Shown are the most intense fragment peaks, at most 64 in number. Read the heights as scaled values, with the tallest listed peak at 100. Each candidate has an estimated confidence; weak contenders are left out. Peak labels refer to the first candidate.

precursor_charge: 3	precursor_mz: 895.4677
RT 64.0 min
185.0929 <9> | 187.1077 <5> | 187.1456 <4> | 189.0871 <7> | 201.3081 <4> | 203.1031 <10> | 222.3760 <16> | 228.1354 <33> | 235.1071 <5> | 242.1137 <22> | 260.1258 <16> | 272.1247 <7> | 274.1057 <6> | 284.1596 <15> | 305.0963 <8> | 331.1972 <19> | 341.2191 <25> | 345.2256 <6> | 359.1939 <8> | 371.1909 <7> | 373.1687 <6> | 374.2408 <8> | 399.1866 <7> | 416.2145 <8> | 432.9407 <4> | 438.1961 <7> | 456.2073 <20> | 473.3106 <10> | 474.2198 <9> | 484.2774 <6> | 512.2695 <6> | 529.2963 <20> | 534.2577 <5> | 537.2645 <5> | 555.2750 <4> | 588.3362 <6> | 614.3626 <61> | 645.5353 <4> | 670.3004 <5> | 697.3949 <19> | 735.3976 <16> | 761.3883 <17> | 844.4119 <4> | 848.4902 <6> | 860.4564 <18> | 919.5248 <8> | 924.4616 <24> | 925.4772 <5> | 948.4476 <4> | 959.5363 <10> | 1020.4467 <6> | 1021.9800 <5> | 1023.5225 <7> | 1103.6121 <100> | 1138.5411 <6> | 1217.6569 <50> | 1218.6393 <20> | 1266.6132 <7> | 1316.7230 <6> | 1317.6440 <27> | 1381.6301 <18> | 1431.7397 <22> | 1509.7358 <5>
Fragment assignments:
* 189.0871 = b2
* 284.1596 = b3-H2O
* 341.2191 = internal LNL
* 345.2256 = y3
* 374.2408 = internal LLF
* 399.1866 = b4-NH3
* 416.2145 = b4
* 512.2695 = y9++
* 529.2963 = b5
* 614.3626 = y6
* 697.3949 = y7-CH4SO
* 761.3883 = y7
* 860.4564 = y8-CH4SO
* 924.4616 = y8
* 948.4476 = y17++
* 959.5363 = y9-CH4SO
* 1021.9800 = y18++
* 1023.5225 = y9
* 1138.5411 = y10
* 1266.6132 = y11
* 1317.6440 = y12-CH4SO
* 1381.6301 = y12
* 1509.7358 = y13
Top candidate: STLNLLFSGEIKDQDVYM[Oxidation]PTAGLR, strong, 90%
Elemental formula: C118H190N30O39S | Share of listed intensity explained: 39% | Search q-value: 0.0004 | From protein: Aminopeptidase (SMACR_00380, A0A8S8ZP02) | Protein positions: 850-873 | Species: Sordaria macrospora

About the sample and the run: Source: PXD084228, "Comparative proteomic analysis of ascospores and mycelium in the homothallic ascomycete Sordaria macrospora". Sample source (organism): Sordaria macrospora. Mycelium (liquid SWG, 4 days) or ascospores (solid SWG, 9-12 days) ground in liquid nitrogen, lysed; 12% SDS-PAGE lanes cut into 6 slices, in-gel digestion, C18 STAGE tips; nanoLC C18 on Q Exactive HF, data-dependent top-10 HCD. Experimental condition: genotype: wild type; medium: SWG medium. The protease used was trypsin. Which instrument and fragmentation? Q Exactive HF and HCD.